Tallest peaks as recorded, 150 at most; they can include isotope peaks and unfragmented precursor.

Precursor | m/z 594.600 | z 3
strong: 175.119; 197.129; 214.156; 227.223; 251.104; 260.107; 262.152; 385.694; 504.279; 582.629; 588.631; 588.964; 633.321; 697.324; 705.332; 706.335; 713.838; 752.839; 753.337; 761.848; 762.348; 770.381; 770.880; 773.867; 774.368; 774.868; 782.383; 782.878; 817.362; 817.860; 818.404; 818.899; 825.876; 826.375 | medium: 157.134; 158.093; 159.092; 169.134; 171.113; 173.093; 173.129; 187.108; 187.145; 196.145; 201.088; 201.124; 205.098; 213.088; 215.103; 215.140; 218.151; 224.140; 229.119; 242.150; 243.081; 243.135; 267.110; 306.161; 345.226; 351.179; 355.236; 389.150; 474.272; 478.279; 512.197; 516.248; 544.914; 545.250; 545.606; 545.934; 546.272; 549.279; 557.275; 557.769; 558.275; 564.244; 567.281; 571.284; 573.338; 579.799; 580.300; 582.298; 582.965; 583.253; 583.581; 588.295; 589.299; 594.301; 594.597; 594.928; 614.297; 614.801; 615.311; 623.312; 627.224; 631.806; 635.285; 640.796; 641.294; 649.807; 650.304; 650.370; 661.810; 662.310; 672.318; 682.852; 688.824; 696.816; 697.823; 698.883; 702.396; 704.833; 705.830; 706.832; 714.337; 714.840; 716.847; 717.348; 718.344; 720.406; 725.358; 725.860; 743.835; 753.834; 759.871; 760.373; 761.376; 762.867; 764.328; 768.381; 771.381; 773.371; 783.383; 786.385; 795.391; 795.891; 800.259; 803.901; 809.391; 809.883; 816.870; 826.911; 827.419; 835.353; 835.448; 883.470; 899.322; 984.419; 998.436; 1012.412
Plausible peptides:
* MQEMEEVLHELESR and a sodium ion in place of a proton (+21.982 Da), position not fixed by the fragments | very likely
Species: Danio rerio
Measured neutral mass: 1780.778 Da
Fragment matches: y1 175.119, y2 262.152, y4 504.279, y5 633.321, y6 770.381, y6^2 385.694, y7 883.470, y9^2 567.281, y10^2 631.806, y11^2 697.324, y12^2 761.848, y13^2 825.876, b2 260.107, b3 389.150, b6 800.259, b7 899.322, b8 1012.412, y1-NH3 158.093, y5-H2O 615.311, y12-H2O^2 752.839, y13-H2O^2 816.870, y13-NH3^2 817.362, b2-NH3 243.081, a8 984.419, p^3 594.597, p^3 isotope 594.928, y11^2 isotope 697.823, y12-H2O^2 isotope 753.337, y12-H2O^2 2nd isotope 753.834, y12^2 isotope 762.348, y6 isotope 771.381, y13-NH3^2 isotope 817.860, y13^2 isotope 826.375

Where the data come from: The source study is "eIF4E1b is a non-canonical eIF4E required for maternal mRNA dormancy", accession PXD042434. The sample analysed here came from Danio rerio. Cleavage enzyme: trypsin. Fragmentation by HCD.